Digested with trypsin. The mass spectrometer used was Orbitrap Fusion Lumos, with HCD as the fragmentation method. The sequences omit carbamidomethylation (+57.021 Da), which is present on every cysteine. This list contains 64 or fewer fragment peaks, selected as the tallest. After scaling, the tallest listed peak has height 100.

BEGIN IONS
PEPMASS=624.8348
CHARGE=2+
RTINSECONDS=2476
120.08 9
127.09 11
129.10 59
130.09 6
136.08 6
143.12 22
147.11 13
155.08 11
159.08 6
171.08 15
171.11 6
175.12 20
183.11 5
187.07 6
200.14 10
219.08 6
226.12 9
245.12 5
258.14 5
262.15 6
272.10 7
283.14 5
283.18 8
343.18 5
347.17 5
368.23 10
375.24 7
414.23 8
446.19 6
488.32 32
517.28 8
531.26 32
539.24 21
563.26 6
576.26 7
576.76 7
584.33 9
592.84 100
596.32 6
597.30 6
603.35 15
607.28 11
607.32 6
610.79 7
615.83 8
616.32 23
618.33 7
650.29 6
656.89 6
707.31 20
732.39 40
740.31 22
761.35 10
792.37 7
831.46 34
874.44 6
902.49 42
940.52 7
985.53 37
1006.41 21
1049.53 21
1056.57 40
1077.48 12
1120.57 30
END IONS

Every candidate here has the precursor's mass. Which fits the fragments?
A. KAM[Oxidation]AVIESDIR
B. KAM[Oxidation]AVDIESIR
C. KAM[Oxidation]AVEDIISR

C: KAM[Oxidation]AVEDIISR. b and y ions matched: 9 for A, 11 for B and 15 for C.

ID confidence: confident, 99%
Annotated peaks: y1 (175.12), y2 (262.15), y3 (375.24), y4 (488.32), y5 (603.35), y6 (732.39), y7 (831.46), y8 (902.49), y9 (1049.53), y10 (1120.57), b2 (200.14), b3 (347.17), b5 (517.28), b7 (761.35), b8 (874.44), y2-NH3 (245.12), y9-CH4SO (985.53), y10-CH4SO (1056.57), b2-NH3 (183.11), b3-CH4SO (283.18), prec-CH4SO^2 (592.84), prec-H2O^2 (615.83), prec-NH3^2 (616.32)